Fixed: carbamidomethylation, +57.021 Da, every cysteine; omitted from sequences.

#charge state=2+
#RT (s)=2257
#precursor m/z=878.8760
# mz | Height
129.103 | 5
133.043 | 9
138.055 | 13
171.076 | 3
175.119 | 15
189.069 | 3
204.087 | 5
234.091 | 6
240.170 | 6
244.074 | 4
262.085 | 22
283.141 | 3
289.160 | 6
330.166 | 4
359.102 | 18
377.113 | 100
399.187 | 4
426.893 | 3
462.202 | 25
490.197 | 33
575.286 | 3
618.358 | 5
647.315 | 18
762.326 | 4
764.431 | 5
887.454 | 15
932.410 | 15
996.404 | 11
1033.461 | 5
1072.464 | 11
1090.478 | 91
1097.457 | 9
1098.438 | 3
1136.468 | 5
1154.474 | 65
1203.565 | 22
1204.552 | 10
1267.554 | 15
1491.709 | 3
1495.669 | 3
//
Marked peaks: a1 133.043 | y1 175.119 | a2 234.091 | b2-H2O 244.074 | b2 262.085 | y2 289.160 | internal TDL 330.166 | b3-H2O 359.102 | b3 377.113 | a4 462.202 | b4 490.197 | y5 647.315 | y6 762.326 | y8-CH4SO 932.410 | y8 996.404 | y10-CH4SO 1090.478 | y9 1097.457 | y10-H2O 1136.468 | y10 1154.474 | y11-CH4SO 1203.565 | y11 1267.554 | y13 1495.669
Possible identities:
  CTDLIGTSM[Oxidation]DTQENR (0.99)
Modified residues: oxidation on M9
Theoretical neutral mass: 1755.7404 Da
Intensity explained: 82%
Protein: t-SNARE coiled-coil homology domain-containing protein (DPMN_160642, A0A9D4EN82)
Residues: 50-64
Neutral mass: 1755.737 Da
Stretches of unproven order: C1-T2, S8-M9, T11-E13

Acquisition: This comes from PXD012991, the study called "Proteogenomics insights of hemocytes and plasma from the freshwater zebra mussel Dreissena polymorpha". The biological source of the sample is Dreissena polymorpha. The peptides result from digestion with trypsin. Instrument of acquisition: Q Exactive.